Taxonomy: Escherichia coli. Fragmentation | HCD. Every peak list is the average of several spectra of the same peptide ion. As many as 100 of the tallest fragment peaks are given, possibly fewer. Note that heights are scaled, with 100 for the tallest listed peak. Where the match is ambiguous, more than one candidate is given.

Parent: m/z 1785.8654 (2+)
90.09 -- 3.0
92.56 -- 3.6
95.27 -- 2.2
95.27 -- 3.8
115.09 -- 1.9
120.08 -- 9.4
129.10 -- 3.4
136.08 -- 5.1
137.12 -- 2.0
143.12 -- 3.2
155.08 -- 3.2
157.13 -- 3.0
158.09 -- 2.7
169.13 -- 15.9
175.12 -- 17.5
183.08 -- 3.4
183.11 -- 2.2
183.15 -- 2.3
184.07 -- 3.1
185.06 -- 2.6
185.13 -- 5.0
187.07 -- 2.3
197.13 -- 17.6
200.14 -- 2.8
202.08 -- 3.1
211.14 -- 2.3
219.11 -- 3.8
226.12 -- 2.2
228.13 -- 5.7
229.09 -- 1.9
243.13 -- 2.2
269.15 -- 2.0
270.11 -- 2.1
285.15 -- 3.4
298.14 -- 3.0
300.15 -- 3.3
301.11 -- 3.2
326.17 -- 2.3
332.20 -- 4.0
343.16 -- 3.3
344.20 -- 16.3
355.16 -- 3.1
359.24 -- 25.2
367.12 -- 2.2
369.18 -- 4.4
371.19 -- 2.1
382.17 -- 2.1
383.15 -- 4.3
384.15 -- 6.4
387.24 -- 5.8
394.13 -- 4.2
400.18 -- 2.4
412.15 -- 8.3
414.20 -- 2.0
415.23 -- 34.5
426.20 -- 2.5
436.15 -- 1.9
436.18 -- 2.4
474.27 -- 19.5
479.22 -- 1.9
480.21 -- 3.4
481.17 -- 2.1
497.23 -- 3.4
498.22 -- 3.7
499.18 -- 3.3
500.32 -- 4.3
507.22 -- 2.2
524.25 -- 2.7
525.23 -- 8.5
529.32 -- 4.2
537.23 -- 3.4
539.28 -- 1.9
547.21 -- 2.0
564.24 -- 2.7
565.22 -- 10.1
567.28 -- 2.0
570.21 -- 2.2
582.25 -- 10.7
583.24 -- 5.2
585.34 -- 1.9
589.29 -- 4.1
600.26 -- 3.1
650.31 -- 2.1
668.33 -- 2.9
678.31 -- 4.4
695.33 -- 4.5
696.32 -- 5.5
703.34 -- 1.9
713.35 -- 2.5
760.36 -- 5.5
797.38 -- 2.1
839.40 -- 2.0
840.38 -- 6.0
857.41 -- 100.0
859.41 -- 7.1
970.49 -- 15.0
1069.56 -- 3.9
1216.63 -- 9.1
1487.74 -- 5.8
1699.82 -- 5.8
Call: EANN(+0.98)LGIPVFAIVDTNSDPDGVDFVIPGNDDAIR - weak, 50%; or EAN(+0.98)NLGIPVFAIVDTNSDPDGVDFVIPGNDDAIR - weak, 40%
Positional isomers that this scan does not fully resolve.
Species: Escherichia coli
Peaks accounted for (top candidate): imm F (120.08) | internal PG (155.08) | internal AI-CO (157.13) | y(1)-NH3 (158.09) | internal PV-CO (169.13) | y(1) (175.12) | b(2)-H2O (183.08) | internal IP-CO (183.15) | internal NS-H2O (184.07) | internal AI (185.13) | internal DA (187.07) | internal PV (197.13) | internal NS (202.08) | internal IP (211.14) | internal FA (219.11) | internal PDG (270.11) | internal DAI (300.15) | internal ANN(+0.98) (301.11) | internal FAI (332.20) | internal NN(+0.98)L (343.16) | internal PVF (344.20) | y(3) (359.24) | internal PDGV (369.18) | internal PGND (384.15) | internal NN(+0.98)LG (400.18) | b(4)-H2O (412.15) | internal ANN(+0.98)L (414.20) | internal PVFA (415.23) | y(4) (474.27) | internal PGNDD (499.18) | b(5)-H2O (525.23) | internal PGNDDA (570.21) | b(6)-H2O (582.25) | b(6)-NH3 (583.24) | y(5) (589.29) | b(6) (600.26) | b(7)-H2O (695.33) | b(7)-NH3 (696.32) | y(6) (703.34) | b(7) (713.35) | y(7) (760.36) | y(8)-H2O (839.40) | y(8)-NH3 (840.38) | y(8) (857.41) | y(9) (970.49) | y(10) (1069.56) | y(11) (1216.63) | y(14) (1487.74) | y(16) (1699.82)